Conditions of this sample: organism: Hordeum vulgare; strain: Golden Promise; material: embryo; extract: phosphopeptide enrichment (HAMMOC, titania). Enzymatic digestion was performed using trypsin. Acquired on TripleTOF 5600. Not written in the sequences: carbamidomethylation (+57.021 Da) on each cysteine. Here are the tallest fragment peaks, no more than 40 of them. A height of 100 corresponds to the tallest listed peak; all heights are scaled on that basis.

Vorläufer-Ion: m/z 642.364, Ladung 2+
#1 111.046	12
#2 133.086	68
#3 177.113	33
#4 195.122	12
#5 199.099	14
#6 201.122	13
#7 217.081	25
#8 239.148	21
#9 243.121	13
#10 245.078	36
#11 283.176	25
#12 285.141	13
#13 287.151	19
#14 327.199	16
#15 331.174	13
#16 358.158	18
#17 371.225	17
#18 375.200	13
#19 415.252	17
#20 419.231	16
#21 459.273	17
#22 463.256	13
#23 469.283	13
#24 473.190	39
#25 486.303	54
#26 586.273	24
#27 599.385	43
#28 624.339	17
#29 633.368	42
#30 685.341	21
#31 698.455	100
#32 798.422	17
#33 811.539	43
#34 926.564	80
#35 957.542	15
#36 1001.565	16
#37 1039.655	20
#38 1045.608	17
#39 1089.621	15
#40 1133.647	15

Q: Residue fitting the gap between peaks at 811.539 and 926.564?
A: Gap 115.025: aspartate (D), residue mass 115.027.

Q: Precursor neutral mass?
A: Result 1282.713 Da; calc: (m/z − 1.00728) × 2.

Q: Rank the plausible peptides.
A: DELDIVIPTIR, very strong

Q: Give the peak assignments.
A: 698.455 -> y6 | 926.564 -> y8 | 486.303 -> y4 | 599.385 -> y5 | 811.539 -> y7 | 633.368 -> precursor-H2O(2+) | 473.190 -> b4 | 245.078 -> b2 | 217.081 -> a2 | 586.273 -> b5 | 685.341 -> b6 | 1039.655 -> y9 | 358.158 -> b3 | 798.422 -> b7 | 469.283 -> y4-NH3

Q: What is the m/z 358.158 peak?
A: m/z 358.158 is labelled b3, which refers to the first 3 residues (DEL), charge 1+.

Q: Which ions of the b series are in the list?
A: b2, b3, b4, b5, b6 and b7.